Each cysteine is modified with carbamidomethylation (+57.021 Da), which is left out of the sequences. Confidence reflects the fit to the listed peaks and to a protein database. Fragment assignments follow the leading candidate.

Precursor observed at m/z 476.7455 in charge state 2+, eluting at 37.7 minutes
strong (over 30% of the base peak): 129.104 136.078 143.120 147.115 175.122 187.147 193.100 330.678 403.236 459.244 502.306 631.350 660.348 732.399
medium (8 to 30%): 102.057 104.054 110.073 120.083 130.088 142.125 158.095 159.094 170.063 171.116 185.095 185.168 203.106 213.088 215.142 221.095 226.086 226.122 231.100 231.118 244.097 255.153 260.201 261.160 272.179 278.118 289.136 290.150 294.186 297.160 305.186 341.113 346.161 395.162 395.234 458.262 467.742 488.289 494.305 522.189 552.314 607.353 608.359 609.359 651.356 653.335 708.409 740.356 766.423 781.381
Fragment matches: imm. E = 102.057 | imm. Y = 136.078 | y1-NH3 = 158.095 | y1 = 175.122 | a2 = 193.100 | b2 = 221.095 | y2 = 290.150 | y3 = 403.236 | precursor-H2O(2+) = 467.742 | y4 = 502.306 | y5 = 631.350 | y6 = 732.399
Candidate: GYTEVLDR
ID confidence: confident
Alternatives: none
PTMs: none; Formula: C41H65N11O15; Theoretical neutral mass: 951.4662 Da; Share of listed intensity explained: 32%; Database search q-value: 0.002; From protein: Cadherin domain-containing protein (CNY62_07645, A0A1D2LFK6); Residues the ladder does not order: G1-Y2

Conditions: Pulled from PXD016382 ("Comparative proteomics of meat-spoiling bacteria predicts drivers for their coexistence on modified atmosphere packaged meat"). The sample: material: bacterial cells; medium: meat simulation medium; time: exponential growth phase. The digestion used trypsin. These are HCD spectra acquired on Q Exactive HF-X.